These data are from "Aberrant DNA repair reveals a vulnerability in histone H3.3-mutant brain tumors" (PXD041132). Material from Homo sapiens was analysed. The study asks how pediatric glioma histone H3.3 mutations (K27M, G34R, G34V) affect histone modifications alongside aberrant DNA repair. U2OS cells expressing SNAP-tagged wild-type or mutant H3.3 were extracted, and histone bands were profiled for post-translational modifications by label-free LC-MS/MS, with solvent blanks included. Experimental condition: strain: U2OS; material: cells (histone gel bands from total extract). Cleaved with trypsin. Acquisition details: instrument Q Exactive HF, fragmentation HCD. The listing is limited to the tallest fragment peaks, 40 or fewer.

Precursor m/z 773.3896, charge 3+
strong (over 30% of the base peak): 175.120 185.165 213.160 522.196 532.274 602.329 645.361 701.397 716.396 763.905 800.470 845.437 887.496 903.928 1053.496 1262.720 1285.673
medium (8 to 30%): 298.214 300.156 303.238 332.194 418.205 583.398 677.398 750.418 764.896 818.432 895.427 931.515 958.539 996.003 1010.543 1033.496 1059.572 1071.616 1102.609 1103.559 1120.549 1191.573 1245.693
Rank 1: IVDK(+56.03)PGDHDPETLEAIAENAK
ID confidence: fairly high, 90%
Calculated monoisotopic mass: 2317.1438 Da; Mass error: +1.4 ppm; Matched intensity: 48%; Backbone bonds with an ion: 10 of 20; Protein's organism: Homo sapiens; Precursor neutral mass: 2317.147 Da; Order not shown by the fragments: I1-V2, P5-D9, P10-E11, T12-L13, A17-E18, N19-K21
Ions assigned: 185.165 a_2, 213.160 b_2, 300.156 internal-DK(+56.03), 332.194 y_3, 522.196 internal-PGDHD, 532.274 y_5, 645.361 y_6, 716.396 y_7, 845.437 y_8, 895.427 y_17-NH3++, 903.928 y_17++, 996.003 y_18++, 1033.496 b_9, 1053.496 y_19++, 1059.572 y_10, 1285.673 y_12